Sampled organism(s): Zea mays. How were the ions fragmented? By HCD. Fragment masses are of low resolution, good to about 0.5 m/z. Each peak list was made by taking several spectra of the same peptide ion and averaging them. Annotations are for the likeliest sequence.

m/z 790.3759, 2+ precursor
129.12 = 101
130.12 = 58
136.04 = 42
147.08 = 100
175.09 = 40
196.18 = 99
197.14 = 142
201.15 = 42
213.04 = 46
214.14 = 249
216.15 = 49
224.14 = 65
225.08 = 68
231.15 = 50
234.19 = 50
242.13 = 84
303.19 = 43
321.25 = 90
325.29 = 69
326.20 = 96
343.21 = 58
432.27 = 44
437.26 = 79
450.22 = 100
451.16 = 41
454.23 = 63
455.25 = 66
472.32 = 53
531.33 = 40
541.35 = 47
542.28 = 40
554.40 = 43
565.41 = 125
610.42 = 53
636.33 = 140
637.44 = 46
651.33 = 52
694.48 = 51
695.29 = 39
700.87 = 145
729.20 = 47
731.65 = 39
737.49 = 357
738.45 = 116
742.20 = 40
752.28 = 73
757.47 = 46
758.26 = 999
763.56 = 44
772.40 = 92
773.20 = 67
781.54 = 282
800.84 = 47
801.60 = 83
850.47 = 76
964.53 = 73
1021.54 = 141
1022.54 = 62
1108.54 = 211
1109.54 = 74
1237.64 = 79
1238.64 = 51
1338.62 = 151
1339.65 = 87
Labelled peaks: y1 = 147.08, y2 = 234.19, y3 = 321.25, y4 = 450.22, y5 = 565.41, y6 = 636.33, y7 = 737.49, y8 = 850.47, y9 = 964.53, y10 = 1021.54, y11 = 1108.54, y12 = 1237.64, y13 = 1338.62, b2 = 242.13, b3 = 343.21, b4 = 472.32, y1-H2O = 129.12, y2-H2O = 216.15, y3-H2O = 303.19, y4-H2O = 432.27, b2-H2O = 224.14, b2-NH3 = 225.08, b3-H2O = 325.29, b3-NH3 = 326.20, b4-H2O = 454.23, b4-NH3 = 455.25, b5-H2O = 541.35, a2 = 214.14, a5 = 531.33, parent-H2O 2+ = 781.54, y4 isotope = 451.16, y6 isotope = 637.44, y7 isotope = 738.45, y10 isotope = 1022.54, y11 isotope = 1109.54, y12 isotope = 1238.64, y13 isotope = 1339.65
Peptide call: QLTESGNITADESSK (0.99)
Calculated monoisotopic mass: 1578.7373 Da | Matched intensity: 58% | Residues the ladder does not order: Q1-L2